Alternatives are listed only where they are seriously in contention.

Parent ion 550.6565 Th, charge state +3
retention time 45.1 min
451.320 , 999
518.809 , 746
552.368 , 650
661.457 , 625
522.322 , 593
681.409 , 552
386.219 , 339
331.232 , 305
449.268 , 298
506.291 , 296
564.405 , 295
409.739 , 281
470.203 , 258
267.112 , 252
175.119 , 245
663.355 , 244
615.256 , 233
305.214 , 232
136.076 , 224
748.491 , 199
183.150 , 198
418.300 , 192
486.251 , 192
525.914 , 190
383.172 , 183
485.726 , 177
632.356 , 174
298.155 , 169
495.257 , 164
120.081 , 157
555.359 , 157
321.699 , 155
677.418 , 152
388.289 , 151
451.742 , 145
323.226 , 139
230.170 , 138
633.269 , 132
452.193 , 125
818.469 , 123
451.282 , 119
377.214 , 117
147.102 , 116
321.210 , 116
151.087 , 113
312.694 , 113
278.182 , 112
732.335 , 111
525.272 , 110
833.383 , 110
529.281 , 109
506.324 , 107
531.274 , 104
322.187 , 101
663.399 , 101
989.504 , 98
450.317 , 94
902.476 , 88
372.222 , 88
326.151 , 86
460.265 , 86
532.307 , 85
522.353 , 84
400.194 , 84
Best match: [TMTpro]-IHSEMSPLK[TMTpro] (99%)
Mods: a TMTpro tag on the N-terminus and a TMTpro tag on K9
Molecular formula: C61[13C]14H126N14[15N]4O20S
Monoisotopic mass: 1648.9468 Da
Precursor error: +0.6 ppm
Share of listed intensity explained: 33%
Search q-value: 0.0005
Peak assignments:
* 451.320 = y1
* 661.457 = y3
* 386.219 = b4^2
* 331.232 = y3^2
* 564.405 = y2
* 305.214 = tag ion
* 748.491 = y4
* 418.300 = b1
* 486.251 = b6-H2O^2
* 495.257 = b6^2
* 555.359 = b2
* 321.699 = b3^2
* 451.742 = b5^2
* 377.214 = b4-H2O^2
* 312.694 = b3-H2O^2
* 278.182 = b2^2
* 989.504 = b6
* 902.476 = b5

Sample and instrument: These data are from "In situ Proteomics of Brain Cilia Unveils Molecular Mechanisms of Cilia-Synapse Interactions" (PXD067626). The specimen is from Mus musculus. Conditions of this sample: extract: streptavidin-enriched biotinylated proteins; fraction: fraction 8. Digestion enzyme: trypsin. Fragmentation method: HCD.